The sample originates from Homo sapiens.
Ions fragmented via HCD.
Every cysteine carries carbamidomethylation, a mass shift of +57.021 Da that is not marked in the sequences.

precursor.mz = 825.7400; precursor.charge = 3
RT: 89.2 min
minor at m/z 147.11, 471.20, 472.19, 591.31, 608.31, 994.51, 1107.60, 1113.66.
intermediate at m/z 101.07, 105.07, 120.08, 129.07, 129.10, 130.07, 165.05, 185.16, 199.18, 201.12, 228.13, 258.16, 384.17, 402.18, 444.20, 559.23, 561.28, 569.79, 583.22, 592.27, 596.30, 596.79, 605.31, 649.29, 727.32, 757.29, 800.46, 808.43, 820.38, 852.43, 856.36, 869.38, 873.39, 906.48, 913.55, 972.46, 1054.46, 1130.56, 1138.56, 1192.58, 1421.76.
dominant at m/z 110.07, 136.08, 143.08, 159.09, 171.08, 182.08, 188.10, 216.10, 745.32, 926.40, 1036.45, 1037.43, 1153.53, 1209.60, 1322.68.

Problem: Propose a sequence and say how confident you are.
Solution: NTWSILHTQGALVQGGYGHSSVY - 99%

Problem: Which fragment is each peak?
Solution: 182.08 [y1]; 592.27 [y5]; 649.29 [y6]; 869.38 [y8]; 926.40 [y9]; 1054.46 [y10]; 1153.53 [y11]; 1130.56 [y21²⁺]; 216.10 [b2]; 402.18 [b3]; 852.43 [b7]; 1138.56 [b10]; 569.79 [b10²⁺]; 1209.60 [b11]; 605.31 [b11²⁺]; 1322.68 [b12]; 1421.76 [b13]; 1036.45 [y10-H2O]; 1037.43 [y10-NH3]; 384.17 [b3-H2O]; 471.20 [b4-H2O]; 561.28 [b10-NH3²⁺]; 1192.58 [b11-NH3]; 596.30 [b11-H2O²⁺]; 596.79 [b11-NH3²⁺]; 188.10 [a2]; 129.07 [GA internal]; 201.12 [SI internal]; 228.13 [VQ internal]; 101.07 [imm Q]; 110.07 [imm H]; 136.08 [imm Y]; 159.09 [imm W]

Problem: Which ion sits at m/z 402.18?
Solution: The identity of the m/z 402.18 peak is b3: the first 3 residues (NTW), charge 1+.

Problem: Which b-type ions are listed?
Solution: b2, b3, b7, b10, b11, b12 and b13.

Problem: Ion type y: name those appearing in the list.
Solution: y1, y5, y6, y8, y9, y10, y11 and y21.

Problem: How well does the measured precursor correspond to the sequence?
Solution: Compared with the calculated m/z (825.7399), the error amounts to +0.1 ppm.